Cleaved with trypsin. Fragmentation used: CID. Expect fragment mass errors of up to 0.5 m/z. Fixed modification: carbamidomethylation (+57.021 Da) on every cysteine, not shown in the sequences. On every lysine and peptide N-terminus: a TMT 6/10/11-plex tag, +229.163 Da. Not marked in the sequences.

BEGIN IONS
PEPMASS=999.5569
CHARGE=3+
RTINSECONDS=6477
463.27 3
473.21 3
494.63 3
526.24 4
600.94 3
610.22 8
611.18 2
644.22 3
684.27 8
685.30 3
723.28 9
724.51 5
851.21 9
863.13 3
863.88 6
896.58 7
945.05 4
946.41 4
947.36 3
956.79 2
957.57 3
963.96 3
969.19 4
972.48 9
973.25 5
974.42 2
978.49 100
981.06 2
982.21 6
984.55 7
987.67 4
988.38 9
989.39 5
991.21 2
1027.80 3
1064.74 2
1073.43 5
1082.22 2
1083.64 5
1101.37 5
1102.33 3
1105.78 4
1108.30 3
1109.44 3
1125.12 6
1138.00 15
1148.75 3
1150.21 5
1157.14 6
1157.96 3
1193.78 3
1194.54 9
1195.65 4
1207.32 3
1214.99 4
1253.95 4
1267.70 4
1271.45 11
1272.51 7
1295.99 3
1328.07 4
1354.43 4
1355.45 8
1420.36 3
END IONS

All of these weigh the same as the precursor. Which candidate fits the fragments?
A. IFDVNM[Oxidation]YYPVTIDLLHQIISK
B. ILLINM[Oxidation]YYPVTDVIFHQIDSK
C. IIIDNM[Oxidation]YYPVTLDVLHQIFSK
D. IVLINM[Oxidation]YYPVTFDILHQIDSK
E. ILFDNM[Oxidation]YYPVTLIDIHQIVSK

C, which is IIIDNM[Oxidation]YYPVTLDVLHQIFSK. Matching b and y ions: 5 for A, 10 for B, 20 for C, 6 for D and 4 for E.

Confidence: 99%
Fragment annotation: b17++ 1138.00; b8+ 1271.45; b18++ 1194.54; y6+ 988.38; y5+ 851.21; y4+ 723.28; y3+ 610.22; b4+ 684.27; b8+ M+1 1272.51; y6+ M+1 989.39; b16++ 1073.43; y14++ 945.05; b19++ 1267.70; y2+ 463.27; y6++ 494.63; b4+ M+1 685.30; y3+ M+1 611.18